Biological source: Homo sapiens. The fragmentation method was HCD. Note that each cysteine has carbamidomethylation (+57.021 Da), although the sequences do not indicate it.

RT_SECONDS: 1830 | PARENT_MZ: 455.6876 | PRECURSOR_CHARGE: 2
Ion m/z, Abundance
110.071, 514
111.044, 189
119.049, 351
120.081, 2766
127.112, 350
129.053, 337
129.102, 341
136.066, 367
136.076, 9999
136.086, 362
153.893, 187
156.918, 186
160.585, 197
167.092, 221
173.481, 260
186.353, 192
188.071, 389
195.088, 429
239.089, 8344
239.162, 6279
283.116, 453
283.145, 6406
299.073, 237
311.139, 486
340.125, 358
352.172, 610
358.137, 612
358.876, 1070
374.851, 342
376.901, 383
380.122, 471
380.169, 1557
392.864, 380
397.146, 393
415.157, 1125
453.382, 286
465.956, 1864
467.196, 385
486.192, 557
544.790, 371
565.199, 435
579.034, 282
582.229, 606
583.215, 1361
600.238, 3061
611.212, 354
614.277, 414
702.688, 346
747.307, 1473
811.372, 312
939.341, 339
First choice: YFNAGHSD (99%)
Elemental formula: C40H51N11O14
Monoisotopic mass: 909.3617 Da
Precursor error: -1.2 ppm
Backbone bonds with an ion: 5 of 7
Source protein: Interferon gamma (IFNG, P01579)
Protein positions: 37-44
Protein's organism: Homo sapiens
Precursor neutral mass: 909.361 Da
Order taken from the database: H6-D8
Annotated peaks: imm. H (110.071), imm. F (120.081), imm. Y (136.076), GH-CO internal (167.092), GH internal (195.088), a2 (283.145), b2 (311.139), y3-H2O (340.125), y3 (358.137), NAGH internal (380.169), y4-H2O (397.146), y4 (415.157), y5 (486.192), y6-H2O (582.229), y6-NH3 (583.215), y6 (600.238), y7 (747.307)